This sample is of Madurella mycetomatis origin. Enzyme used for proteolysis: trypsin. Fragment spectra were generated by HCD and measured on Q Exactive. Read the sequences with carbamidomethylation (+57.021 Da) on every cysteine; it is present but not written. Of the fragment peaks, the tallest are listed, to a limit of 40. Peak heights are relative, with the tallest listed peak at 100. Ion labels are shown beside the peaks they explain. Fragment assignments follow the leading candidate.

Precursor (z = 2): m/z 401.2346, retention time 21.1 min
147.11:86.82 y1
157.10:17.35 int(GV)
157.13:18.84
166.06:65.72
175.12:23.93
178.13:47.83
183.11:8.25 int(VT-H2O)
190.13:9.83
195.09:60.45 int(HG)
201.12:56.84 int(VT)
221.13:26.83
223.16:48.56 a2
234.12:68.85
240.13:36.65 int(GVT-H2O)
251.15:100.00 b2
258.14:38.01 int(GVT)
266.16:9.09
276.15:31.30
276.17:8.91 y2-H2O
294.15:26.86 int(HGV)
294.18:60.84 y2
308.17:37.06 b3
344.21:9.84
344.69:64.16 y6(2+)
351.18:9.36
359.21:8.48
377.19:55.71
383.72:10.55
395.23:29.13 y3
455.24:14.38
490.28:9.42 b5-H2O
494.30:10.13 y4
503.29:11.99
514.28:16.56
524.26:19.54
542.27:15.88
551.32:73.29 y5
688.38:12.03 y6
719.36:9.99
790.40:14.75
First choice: LHGVTFK [high]
Elemental formula: C38H60N10O9; Theoretical neutral mass: 800.4545 Da; Error: +0.2 ppm; Explained intensity: 61%; Cleavages seen: 6 of 6; Species: Madurella mycetomatis; Residues whose order the peaks leave open: none